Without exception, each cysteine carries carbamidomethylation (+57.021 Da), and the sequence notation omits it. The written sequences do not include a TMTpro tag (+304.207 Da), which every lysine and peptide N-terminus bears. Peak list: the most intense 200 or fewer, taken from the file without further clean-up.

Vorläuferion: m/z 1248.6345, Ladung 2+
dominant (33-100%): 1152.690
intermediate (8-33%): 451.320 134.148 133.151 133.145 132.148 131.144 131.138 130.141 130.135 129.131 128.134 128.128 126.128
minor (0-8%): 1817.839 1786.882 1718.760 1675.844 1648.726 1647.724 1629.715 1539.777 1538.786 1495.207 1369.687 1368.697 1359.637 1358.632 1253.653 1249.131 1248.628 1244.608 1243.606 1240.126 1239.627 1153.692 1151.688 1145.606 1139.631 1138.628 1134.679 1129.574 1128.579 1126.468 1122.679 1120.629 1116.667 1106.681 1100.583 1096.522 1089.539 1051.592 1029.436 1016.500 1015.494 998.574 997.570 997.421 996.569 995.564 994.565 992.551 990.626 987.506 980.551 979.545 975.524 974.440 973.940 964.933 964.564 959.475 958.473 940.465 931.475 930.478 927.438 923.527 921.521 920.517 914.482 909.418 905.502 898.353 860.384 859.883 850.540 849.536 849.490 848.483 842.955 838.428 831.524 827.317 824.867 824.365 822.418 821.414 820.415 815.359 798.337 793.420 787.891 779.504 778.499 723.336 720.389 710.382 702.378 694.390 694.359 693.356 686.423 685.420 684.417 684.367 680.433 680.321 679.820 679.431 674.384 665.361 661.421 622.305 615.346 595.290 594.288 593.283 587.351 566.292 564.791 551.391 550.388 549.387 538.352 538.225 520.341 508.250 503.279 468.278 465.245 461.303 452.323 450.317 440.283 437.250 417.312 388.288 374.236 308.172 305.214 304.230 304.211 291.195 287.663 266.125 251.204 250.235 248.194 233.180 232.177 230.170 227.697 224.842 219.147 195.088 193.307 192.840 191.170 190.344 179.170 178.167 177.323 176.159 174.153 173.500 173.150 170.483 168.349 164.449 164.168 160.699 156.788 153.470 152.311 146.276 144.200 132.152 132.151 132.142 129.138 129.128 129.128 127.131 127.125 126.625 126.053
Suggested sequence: CEVQHGIDDSSDAVEVK
Match probability: 99%
Monoisotopic mass: 2495.2459 Da; Cleavages seen: 16 of 16; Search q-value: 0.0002; Neutral mass: 2495.254 Da; Order not fixed by the main ion series: none
Fragment assignments: 126.13 [tag reporter]; 127.13 [tag reporter]; 127.13 [tag reporter]; 128.13 [tag reporter]; 128.13 [tag reporter]; 129.13 [tag reporter]; 129.13 [tag reporter]; 129.13 [tag reporter]; 129.14 [tag reporter]; 130.14 [tag reporter]; 130.14 [tag reporter]; 131.14 [tag reporter]; 131.14 [tag reporter]; 132.14 [tag reporter]; 132.15 [tag reporter]; 132.15 [tag reporter]; 132.15 [tag reporter]; 133.15 [tag reporter]; 133.15 [tag reporter]; 134.15 [tag reporter]; 305.21 [tag ion]; 308.17 [internal-HGI]; 437.25 [a1+]; 451.32 [y1+]; 452.32 [y1+ isotope]; 465.25 [b1+]; 550.39 [y2+]; 551.39 [y2+ isotope]; 566.29 [a2+]; 594.29 [b2+]; 595.29 [b2+ isotope]; 622.31 [b8++]; 661.42 [y3-H2O+]; 665.36 [a3+]; 679.43 [y3+]; 679.82 [b9++]; 680.32 [b9++ isotope]; 680.43 [y3+ isotope]; 693.36 [b3+]; 694.36 [b3+ isotope]; 723.34 [b10++]; 778.50 [y4+]; 779.50 [y4+ isotope]; 793.42 [a4+]; 815.36 [b12-H2O++]; 821.41 [b4+]; 822.42 [b4+ isotope]; 824.37 [b12++]; 824.87 [b12++ isotope]; 831.52 [y5-H2O+]; 838.43 [y13++]; 849.54 [y5+]; 850.54 [y5+ isotope]; 859.88 [b13++]; 860.38 [b13++ isotope]; 909.42 [b14++]; 930.48 [a5+]; 931.48 [a5+ isotope]; 940.47 [b5-H2O+]; 958.47 [b5+]; 959.48 [b5+ isotope]; 964.56 [y6+]; 964.93 [b15-H2O++]; 973.94 [b15++]; 974.44 [b15++ isotope]; 987.51 [a6+]; 1015.49 [b6+]; 1016.50 [b6+ isotope]; 1051.59 [y7+]; 1100.58 [a7+]; 1128.58 [b7+]; 1129.57 [b7+ isotope]; 1138.63 [y8+]; 1139.63 [y8+ isotope]; 1239.63 [precursor-H2O++]; 1240.13 [precursor-H2O++ isotope]; 1243.61 [b8+]; 1244.61 [b8+ isotope]; 1248.63 [precursor++]; 1249.13 [precursor++ isotope]; 1253.65 [y9+]; 1358.63 [b9+]; 1359.64 [b9+ isotope]; 1538.79 [y12+]; 1539.78 [y12+ isotope]; 1629.72 [b12-H2O+]; 1647.72 [b12+]; 1648.73 [b12+ isotope]; 1675.84 [y13+]; 1718.76 [b13+]; 1786.88 [y14-NH3+]; 1817.84 [b14+]

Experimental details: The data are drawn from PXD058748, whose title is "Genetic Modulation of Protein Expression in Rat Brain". Biological source: Rattus norvegicus. Sample details: material: whole brain. Digestion was done with trypsin. Instrument = Orbitrap Fusion; fragmentation = HCD.